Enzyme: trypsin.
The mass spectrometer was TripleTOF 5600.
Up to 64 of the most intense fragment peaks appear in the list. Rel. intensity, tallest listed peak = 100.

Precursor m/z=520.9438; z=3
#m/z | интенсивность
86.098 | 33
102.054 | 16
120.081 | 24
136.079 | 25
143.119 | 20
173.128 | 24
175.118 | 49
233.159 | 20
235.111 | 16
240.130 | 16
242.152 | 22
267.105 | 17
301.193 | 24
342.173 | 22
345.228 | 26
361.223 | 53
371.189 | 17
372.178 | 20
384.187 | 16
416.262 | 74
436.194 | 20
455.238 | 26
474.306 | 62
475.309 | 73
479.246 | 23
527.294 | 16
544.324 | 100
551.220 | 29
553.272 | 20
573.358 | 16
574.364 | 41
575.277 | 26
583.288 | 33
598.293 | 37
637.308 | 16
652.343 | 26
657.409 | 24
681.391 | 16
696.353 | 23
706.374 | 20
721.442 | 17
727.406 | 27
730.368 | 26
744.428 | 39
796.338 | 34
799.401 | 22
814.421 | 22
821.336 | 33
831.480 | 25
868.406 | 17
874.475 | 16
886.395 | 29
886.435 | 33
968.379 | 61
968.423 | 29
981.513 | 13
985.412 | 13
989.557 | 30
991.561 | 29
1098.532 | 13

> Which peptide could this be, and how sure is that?
LGSSGLGSASSIQAAVR (99%)

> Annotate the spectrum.
175.118 (y1), 345.228 (y3), 416.262 (y4), 544.324 (y5), 657.409 (y6), 744.428 (y7), 831.480 (y8), 989.557 (y10), 652.343 (y14^2), 730.368 (b9), 527.294 (y5-NH3), 727.406 (y7-NH3), 240.130 (b3-H2O), 384.187 (b5-H2O), 799.401 (b10-H2O), 886.435 (b11-H2O), 143.119 (a2), 242.152 (int(AAV)), 86.098 (immonium L/I)

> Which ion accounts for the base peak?
Assignment for m/z 544.324: y5, i.e. the last 5 residues (QAAVR), charge 1+.

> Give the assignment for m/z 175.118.
m/z 175.118 represents y1, namely the last residue (R), charge 1+.

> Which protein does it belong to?
E3 ubiquitin-protein ligase HUWE1 (HUWE1, Q7Z6Z7), residues 3750 to 3766.